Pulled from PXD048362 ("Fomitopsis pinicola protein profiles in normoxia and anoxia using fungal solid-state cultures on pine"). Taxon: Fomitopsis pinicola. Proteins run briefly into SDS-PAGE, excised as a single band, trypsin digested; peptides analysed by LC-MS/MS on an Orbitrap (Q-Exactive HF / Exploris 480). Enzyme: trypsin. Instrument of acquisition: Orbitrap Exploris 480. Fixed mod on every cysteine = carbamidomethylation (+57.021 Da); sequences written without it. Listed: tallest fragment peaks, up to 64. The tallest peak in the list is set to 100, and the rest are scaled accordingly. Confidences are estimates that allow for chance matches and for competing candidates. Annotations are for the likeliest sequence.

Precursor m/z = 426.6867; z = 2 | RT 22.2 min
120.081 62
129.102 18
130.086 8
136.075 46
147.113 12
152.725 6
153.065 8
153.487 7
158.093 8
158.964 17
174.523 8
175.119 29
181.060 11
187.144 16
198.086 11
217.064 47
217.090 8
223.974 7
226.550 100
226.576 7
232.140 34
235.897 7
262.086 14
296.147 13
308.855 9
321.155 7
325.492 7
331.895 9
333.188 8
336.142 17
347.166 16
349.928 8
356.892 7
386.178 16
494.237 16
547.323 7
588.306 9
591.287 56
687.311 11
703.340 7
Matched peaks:
- 175.119: y1
- 232.140: y2
- 347.166: y3
- 494.237: y4
- 591.287: y5
- 296.147: y5++
- 262.086: b2
- 158.093: y1-NH3
- 198.086: b2-CH4SO
- 120.081: imm(F)
Likeliest peptide: M(ox)NPFDGR
Estimated confidence: 0.99
Competing matches: n/a
Chemical formula: C35H53N11O12S; Mass error: -0.9 ppm; Bonds covered: 5 of 6; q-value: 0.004; Precursor neutral mass: 851.359 Da; Order taken from the database: M1-N2